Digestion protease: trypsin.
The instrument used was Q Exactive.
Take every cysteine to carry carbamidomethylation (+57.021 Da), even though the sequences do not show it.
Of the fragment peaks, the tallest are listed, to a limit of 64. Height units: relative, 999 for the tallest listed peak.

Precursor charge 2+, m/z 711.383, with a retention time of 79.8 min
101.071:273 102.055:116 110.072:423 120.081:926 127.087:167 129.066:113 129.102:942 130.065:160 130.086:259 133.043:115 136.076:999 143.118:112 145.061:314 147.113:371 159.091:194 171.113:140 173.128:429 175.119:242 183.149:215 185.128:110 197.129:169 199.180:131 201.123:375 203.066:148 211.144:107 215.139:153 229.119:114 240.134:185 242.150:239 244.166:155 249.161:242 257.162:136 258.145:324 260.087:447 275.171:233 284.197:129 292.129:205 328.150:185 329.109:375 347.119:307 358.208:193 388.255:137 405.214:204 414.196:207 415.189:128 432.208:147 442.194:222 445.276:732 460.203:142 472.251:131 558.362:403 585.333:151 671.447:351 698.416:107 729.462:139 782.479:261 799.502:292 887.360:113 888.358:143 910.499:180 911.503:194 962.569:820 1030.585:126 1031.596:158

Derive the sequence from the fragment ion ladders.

Precursor at m/z 711.383 and 2+, hence neutral mass 1420.751 Da.

Start at 19.018 (water plus a proton) and follow the y series from the C-terminus:
y1 147.113: +128.095 = K
y2 275.171: +128.058 = Q
y3 388.255: +113.084 = L/I
y4 445.276: +57.021 = G
y5 558.362: +113.086 = L/I
y6 671.447: +113.085 = L/I
y7 799.502: +128.055 = Q
y8 962.569: +163.067 = Y
Intact peptide (MH+) less the final y ion: 459.19 = an unresolved gap

Stepping through the b ions from the N-terminus, beginning from a proton (1.007):
b2 145.061: +144.054 = maybe G + S; order not shown
b3 260.087: +115.026 = D
b4 347.119: +87.032 = S
b5 460.203: +113.084 = L/I

That gives [144.054]DSLYQLLGLQK; these steps do not settle the rest. L is written for L/I.

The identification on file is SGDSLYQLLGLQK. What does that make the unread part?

Gap 144.054 -> SG (144.053)
Calculated mass 1420.756 Da; observed 1420.751 Da.

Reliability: high, 99%
Peaks accounted for: {"y1": 147.11, "y2": 275.17, "y3": 388.26, "y4": 445.28, "y5": 558.36, "y6": 671.45, "y7": 799.50, "y8": 962.57, "b2": 145.06, "b3": 260.09, "b4": 347.12, "b5": 460.20, "y1-18": 129.10, "y1-17": 130.09, "y2-18": 257.16, "y2-17": 258.15, "y7-17": 782.48, "b4-18": 329.11, "b5-18": 442.19, "a5": 432.21, "int LG-28": 143.12, "int LG": 171.11, "int SL-28": 173.13, "int SL": 201.12, "int DS": 203.07, "int QL": 242.15, "int LLG": 284.20, "int YQ": 292.13, "int LYQ": 405.21, "Q immonium": 101.07, "Y immonium": 136.08}